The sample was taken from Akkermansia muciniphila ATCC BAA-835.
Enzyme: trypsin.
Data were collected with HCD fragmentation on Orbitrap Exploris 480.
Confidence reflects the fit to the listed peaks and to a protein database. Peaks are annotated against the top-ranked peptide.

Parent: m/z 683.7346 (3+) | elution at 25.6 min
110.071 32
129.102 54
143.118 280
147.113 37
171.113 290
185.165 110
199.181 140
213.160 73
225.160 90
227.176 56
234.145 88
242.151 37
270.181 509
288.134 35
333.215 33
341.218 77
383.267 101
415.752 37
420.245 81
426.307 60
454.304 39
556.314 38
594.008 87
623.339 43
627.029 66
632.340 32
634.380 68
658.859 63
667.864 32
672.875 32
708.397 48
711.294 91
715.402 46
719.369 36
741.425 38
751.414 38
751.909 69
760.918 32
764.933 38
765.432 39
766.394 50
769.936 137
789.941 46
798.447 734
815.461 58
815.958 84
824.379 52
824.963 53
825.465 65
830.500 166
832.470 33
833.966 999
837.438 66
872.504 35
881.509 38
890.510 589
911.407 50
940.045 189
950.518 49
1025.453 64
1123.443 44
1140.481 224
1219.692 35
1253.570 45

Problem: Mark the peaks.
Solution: {"y1": 147.113, "y2": 234.145, "y3": 333.215, "y4": 420.245, "y6": 634.380, "y8": 830.500, "y8²⁺": 415.752, "y14²⁺": 741.425, "y15²⁺": 769.936, "y16²⁺": 798.447, "y17²⁺": 833.966, "y18²⁺": 890.510, "y18³⁺": 594.008, "y19²⁺": 940.045, "y19³⁺": 627.029, "b2": 171.113, "b3": 270.181, "b4": 383.267, "b5": 454.304, "b13": 1219.692, "y1-H2O": 129.102, "y16-NH3²⁺": 789.941, "y17-H2O²⁺": 824.963, "y18-H2O²⁺": 881.509, "a2": 143.118, "a5": 426.307, "int. IV-CO": 185.165, "int. IV": 213.160, "int. LAG": 242.151, "int. VLAG": 341.218, "imm. H": 110.071, "y17-H2O²⁺+i": 825.465}

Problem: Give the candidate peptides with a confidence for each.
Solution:
* GIVLAGGSGTRLHPVTLSVSK	0.99
Probable co-eluting peptide: ILDNSIEDYER (2+, m/z 683.83): b2 227.176, y5 711.294, y6 824.379, y7 911.407, y8 1025.453, y9 1140.481, y10 1253.570